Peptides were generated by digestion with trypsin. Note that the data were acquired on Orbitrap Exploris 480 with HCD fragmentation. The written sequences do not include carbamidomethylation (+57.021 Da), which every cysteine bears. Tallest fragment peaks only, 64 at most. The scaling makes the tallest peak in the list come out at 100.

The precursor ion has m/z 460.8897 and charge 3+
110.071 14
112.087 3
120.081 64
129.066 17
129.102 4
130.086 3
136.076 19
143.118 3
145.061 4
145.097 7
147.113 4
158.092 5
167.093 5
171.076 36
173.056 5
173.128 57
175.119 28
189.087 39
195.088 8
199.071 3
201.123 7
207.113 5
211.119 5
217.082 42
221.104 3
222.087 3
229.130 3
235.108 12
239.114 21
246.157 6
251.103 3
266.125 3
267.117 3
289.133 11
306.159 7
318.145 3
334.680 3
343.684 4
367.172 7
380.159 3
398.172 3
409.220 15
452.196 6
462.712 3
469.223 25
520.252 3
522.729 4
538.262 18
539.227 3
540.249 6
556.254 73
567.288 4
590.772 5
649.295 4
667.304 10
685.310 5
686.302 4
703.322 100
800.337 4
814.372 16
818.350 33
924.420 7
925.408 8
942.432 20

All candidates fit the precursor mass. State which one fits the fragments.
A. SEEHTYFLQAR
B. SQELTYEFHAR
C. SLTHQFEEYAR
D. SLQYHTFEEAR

Candidate C.

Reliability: 99%
Assignments:
- imm F, 120.081
- a2, 173.128
- y1, 175.119
- y7, 942.432
- imm Y, 136.076
- y4, 538.262
- y6, 814.372
- y3, 409.220
- imm H, 110.071
- y5, 667.304
- y7-17, 925.408
- y7-18, 924.420
- int(THQ), 367.172
- b2, 201.123
- y8(2+), 540.249
- y2, 246.157
- y1-17, 158.092
- y9(2+), 590.772
- y5-18, 649.295
- b5, 567.288
- y4-18, 520.252
- y2-17, 229.130
- imm R-17, 112.087
- y7-18(2+), 462.712